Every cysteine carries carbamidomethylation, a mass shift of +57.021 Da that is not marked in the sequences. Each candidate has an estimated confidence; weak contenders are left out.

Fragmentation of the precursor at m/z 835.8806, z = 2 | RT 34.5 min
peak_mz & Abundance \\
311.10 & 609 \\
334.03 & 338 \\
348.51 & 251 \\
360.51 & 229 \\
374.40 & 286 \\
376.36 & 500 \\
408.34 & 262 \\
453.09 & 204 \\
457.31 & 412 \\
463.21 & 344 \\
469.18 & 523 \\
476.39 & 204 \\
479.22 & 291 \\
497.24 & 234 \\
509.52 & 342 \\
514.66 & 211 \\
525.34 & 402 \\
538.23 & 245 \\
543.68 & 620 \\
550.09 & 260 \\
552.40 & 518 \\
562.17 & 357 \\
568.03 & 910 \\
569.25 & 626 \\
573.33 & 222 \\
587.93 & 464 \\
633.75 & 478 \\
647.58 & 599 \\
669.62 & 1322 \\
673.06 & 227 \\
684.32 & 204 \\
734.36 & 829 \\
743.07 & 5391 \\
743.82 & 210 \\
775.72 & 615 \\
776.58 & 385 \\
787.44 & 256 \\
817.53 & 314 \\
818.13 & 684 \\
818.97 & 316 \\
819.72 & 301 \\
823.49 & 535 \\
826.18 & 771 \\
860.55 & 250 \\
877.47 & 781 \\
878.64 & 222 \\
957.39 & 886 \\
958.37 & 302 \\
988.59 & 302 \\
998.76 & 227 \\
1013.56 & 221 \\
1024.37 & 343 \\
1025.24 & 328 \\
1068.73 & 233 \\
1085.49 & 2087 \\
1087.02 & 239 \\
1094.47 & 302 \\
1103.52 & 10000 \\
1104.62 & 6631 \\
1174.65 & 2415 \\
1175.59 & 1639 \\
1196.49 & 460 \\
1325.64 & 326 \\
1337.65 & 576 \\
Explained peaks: y4-H2O = 457.31 | a4 = 469.18 | b4-H2O = 479.22 | b4 = 497.24 | y5-NH3 = 573.33 | y12++ = 669.62 | y13++ = 743.07 | y9-H2O = 988.59 | b9 = 1024.37 | y10-H2O = 1085.49 | y10 = 1103.52 | y10 isotope = 1104.62 | y11 = 1174.65 | y11 isotope = 1175.59 | b11 = 1196.49 | b12 = 1325.64 | y12 = 1337.65
Hits:
  ADFYAPETEGDEAKK | 99%
Modified residues: none; Calculated monoisotopic mass: 1669.7471 Da; Mass error: -0.3 ppm; Intensity explained: 64%; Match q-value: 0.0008; From protein: ATP-dependent RNA helicase DRS1 (DRS1, P32892); Protein positions: 213-227; Organism: Saccharomyces cerevisiae; Measured neutral mass: 1669.747 Da; Order not shown by the fragments: A1-D2, P6-E9, G10-D11, A13-K15

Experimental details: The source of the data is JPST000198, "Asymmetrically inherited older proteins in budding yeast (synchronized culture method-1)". The biological material was derived from Saccharomyces cerevisiae. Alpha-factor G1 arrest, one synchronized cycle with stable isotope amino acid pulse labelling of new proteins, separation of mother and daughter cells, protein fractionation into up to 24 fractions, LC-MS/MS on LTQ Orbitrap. Recorded for this sample: material: mother cells; treatment: alpha-factor synchronization; time: one cell cycle after G1 release; fraction: fraction 2. The proteins underwent trypsin digestion. The mass spectrometer used for acquisition was LTQ Orbitrap. Fragments were measured at unit resolution, so match them within 0.5 m/z.